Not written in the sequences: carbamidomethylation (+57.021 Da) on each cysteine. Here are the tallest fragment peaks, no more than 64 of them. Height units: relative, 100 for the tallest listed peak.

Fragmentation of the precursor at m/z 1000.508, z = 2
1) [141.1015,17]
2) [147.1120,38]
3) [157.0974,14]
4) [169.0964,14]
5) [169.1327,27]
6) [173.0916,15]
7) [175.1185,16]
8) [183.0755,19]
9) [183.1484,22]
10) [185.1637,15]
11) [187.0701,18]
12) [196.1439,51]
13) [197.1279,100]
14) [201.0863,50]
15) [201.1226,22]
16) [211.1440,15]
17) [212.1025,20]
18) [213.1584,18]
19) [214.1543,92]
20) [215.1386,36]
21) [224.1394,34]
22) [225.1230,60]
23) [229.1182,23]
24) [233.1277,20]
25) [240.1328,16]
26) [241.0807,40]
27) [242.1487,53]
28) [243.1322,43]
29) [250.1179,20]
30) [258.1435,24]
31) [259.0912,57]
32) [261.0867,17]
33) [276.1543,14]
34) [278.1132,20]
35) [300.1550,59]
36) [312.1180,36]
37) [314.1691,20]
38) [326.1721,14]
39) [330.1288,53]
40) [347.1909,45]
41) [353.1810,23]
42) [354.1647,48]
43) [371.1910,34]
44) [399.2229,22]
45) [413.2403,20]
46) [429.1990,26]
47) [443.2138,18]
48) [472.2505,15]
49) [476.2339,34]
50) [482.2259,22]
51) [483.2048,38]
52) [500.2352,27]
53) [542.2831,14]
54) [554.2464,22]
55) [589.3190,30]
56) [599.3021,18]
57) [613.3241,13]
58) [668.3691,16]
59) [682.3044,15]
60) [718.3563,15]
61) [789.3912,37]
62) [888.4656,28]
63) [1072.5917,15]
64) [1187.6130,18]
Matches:
1. QLEEAEIDAIVAEIEAEK - very high
Elemental formula: C86H142N20O34
Theoretical neutral mass: 1998.9997 Da
Matched intensity: 74%
Bond coverage: 13 of 17
Residues the ladder does not order: Q1-L2, A5-I7, A9-I10
Annotation:
147.1120	y1
276.1543	y2
347.1909	y3
476.2339	y4
589.3190	y5
718.3563	y6
789.3912	y7
888.4656	y8
1072.5917	y10
1187.6130	y11
242.1487	b2
371.1910	b3
500.2352	b4
258.1435	y2-H2O
224.1394	b2-H2O
225.1230	b2-NH3
353.1810	b3-H2O
354.1647	b3-NH3
482.2259	b4-H2O
483.2048	b4-NH3
554.2464	b5-NH3
682.3044	b6-H2O
214.1543	a2
173.0916	internal EA-CO
183.0755	internal EA-H2O
185.1637	internal IV-CO
187.0701	internal DA
201.0863	internal EA
201.1226	internal ID-CO
213.1584	internal IV
215.1386	internal LE-CO
229.1182	internal ID
241.0807	internal EE-H2O
243.1322	internal LE
259.0912	internal EE
300.1550	internal IDA
312.1180	internal EEA-H2O
314.1691	internal AEI
330.1288	internal EEA
399.2229	internal DAIV
413.2403	internal IDAI
429.1990	internal AEID
443.2138	internal LEEA

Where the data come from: Peptides were generated by digestion with trypsin. Fragmentation mode: HCD.